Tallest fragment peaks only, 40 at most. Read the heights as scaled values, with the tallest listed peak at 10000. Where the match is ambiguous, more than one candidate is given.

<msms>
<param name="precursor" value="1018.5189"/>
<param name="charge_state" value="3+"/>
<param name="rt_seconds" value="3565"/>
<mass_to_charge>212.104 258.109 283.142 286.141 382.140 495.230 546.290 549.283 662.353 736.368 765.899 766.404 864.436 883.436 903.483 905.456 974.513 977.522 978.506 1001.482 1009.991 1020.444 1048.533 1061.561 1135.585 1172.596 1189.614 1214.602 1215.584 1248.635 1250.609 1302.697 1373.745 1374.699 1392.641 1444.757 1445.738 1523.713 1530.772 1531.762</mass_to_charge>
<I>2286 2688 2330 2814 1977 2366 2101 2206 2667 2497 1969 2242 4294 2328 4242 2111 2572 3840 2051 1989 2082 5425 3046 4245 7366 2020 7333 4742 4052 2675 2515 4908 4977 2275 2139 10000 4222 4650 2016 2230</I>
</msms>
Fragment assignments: 258.109 ADA internal | 283.142 PNA internal | 286.141 b3 | 549.283 y4 | 765.899 y14^2+ | 766.404 y14^2+ M+1 | 864.436 y7 | 977.522 y8 | 1048.533 y9 | 1135.585 y10 | 1302.697 y12-NH3 | 1523.713 b15 | 1530.772 y14
Candidate peptides:
* VADALTNAVAHVDDMPNALSALSDLHAH(cam)K 20%
* VADALTNAVAHVDDMPNALSALSDLH(cam)AHK 20%
Measured neutral mass: 3052.535 Da

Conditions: Sample: Homo sapiens. Experimental condition: material: kidney biopsy, formalin-fixed paraffin-embedded; clinical group: focal segmental glomerulosclerosis (children). Proteins were proteolysed with trypsin. Instrument: Q Exactive HF; fragmentation: HCD.